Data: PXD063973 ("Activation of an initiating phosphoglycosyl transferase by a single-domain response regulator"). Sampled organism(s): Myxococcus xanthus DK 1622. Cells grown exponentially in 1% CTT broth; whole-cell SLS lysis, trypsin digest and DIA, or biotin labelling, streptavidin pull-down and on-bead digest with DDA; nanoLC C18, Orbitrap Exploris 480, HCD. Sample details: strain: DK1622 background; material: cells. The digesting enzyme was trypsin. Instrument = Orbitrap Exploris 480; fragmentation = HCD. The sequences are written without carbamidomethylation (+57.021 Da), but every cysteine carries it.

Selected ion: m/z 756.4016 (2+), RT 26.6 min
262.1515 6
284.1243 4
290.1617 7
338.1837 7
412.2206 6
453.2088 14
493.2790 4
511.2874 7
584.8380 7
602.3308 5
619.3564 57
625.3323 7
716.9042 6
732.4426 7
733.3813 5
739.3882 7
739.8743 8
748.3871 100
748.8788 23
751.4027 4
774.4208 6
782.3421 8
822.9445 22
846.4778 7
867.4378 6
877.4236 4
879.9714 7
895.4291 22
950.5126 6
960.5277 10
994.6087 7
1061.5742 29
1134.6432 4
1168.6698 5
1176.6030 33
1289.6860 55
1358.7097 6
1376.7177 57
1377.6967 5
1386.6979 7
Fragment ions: y10 (994.6087)
Call: NGQSMPVGVGLPTVR
Posterior probability: 60%
Other possibilities: n/a
Neutral mass: 1510.789 Da
Likely also present: HSLDTNNIPFLSR (2+), giving y2 (262.1515) | b3 (338.1837) | b4 (453.2088) | y5 (619.3564) | y6 (732.4426) | b7 (782.3421) | y7 (846.4778) | b8 (895.4291) | y8 (960.5277) | y9 (1061.5742) | y10 (1176.6030) | y11 (1289.6860) | y12 (1376.7177)